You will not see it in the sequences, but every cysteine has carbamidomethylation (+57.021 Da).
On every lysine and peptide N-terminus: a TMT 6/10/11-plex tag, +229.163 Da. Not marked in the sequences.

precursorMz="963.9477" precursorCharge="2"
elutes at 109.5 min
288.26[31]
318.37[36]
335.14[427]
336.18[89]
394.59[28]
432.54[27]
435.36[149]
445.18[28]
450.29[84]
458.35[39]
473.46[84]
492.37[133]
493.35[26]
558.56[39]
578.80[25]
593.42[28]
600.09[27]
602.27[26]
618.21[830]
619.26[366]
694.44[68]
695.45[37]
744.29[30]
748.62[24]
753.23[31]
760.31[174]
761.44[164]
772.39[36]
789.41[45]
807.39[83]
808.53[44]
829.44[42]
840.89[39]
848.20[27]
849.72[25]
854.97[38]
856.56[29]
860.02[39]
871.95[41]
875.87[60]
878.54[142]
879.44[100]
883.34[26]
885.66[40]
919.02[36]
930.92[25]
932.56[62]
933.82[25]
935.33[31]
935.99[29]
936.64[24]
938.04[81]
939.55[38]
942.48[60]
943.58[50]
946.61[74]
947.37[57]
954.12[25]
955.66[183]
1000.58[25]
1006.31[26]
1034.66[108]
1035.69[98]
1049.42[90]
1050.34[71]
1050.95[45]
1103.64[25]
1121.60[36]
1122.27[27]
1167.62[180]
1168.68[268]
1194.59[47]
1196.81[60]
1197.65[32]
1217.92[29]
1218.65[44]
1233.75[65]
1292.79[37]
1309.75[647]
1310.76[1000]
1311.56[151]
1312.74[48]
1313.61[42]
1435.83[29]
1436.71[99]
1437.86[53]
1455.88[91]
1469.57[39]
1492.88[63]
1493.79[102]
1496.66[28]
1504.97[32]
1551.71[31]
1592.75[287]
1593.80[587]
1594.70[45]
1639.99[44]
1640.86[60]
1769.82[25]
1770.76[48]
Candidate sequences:
1. FDTTLAGVCDPAN(+0.98)CR [almost certain, 99%]
Formula: C77[13C]4H128N21[15N]O28S2; Precursor mass error: -0.3 ppm; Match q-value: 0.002; Protein's organism: Paratrimastix pyriformis; Observed mass: 1925.881 Da
Matched peaks:
m/z 335.14: y2
m/z 450.29: y3
m/z 492.37: b2
m/z 493.35: b2 13C
m/z 593.42: b3
m/z 618.21: y5
m/z 619.26: y5 13C
m/z 694.44: b4
m/z 695.45: b4 13C
m/z 789.41: b5-H2O
m/z 807.39: b5
m/z 808.53: b5 13C
m/z 878.54: b6
m/z 879.44: b6 13C
m/z 1034.66: b8
m/z 1049.42: y9
m/z 1050.34: y9 13C
m/z 1194.59: b9
m/z 1309.75: b10
m/z 1592.75: b13

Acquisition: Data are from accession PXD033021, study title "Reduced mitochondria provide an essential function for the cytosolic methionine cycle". Species sampled: Paratrimastix pyriformis. Recorded for this sample: material: cells; tmt channels: differential centrifugation subcellular fractions (LOPIT). Proteins were subjected to digestion with trypsin. Acquisition: CID on Orbitrap Fusion. Fragment masses are of low resolution, good to about 0.5 m/z.